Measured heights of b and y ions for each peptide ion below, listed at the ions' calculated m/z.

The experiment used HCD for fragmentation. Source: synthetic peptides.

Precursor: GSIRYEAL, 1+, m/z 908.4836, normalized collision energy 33
132.102 5 y1
203.139 8 y2
258.145 8 b3
414.246 100 b4
495.245 11 y4
577.309 11 b5
651.346 18 y5
706.352 84 b6
764.430 13 y6
777.389 32 b7

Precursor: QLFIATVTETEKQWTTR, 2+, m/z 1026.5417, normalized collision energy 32
175.119 6 y1
242.150 43 b2
389.218 64 b3
502.302 8 b4
563.294 8 y4
573.340 6 b5
640.318 4 y10(2+)
691.352 16 y5
740.376 5 y12(2+)
775.894 6 y13(2+)
819.447 15 y6
832.436 15 y14(2+)
905.970 20 y15(2+)
1049.537 29 y8
1178.580 24 y9
1279.628 100 y10
1378.696 42 y11
1479.744 60 y12
1550.781 57 y13
1663.865 19 y14

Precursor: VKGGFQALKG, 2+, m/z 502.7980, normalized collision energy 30
204.134 26 y2
228.171 18 b2
285.192 1 b3
317.218 5 y3
344.692 1 b7(2+)
388.255 6 y4
453.264 76 y9(2+)
465.282 2 b9(2+)
489.282 1 b5
516.314 3 y5
617.341 3 b6
663.382 2 y6
688.378 9 b7
720.404 5 y7
777.425 100 y8
801.462 18 b8
905.520 7 y9

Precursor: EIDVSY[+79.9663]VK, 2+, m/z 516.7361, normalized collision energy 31
147.113 10 y1
243.134 5 b2
246.181 9 y2
338.159 1 y5(2+)
358.161 3 b3
489.211 14 y3
576.243 100 y4
675.311 27 y5
790.338 62 y6
903.422 2 y7

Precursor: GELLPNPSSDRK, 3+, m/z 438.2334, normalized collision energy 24
187.071 19 b2
300.155 15 b3
303.214 2 y2
345.182 6 y6(2+)
402.204 5 y7(2+)
413.239 2 b4
450.730 100 y8(2+)
505.273 2 y4
507.272 29 y9(2+)
563.814 16 y10(2+)
592.305 2 y5
689.358 32 y6
803.401 3 y7
900.453 10 y8

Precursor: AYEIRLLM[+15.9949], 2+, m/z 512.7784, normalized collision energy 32
166.053 34 y1
235.108 27 b2
279.137 7 y2
364.150 6 b3
392.221 2 y3
477.260 1 y7(2+)
548.323 17 y4
633.336 10 b5
661.407 44 y5
746.420 8 b6
790.449 100 y6
859.504 11 b7
953.512 5 y7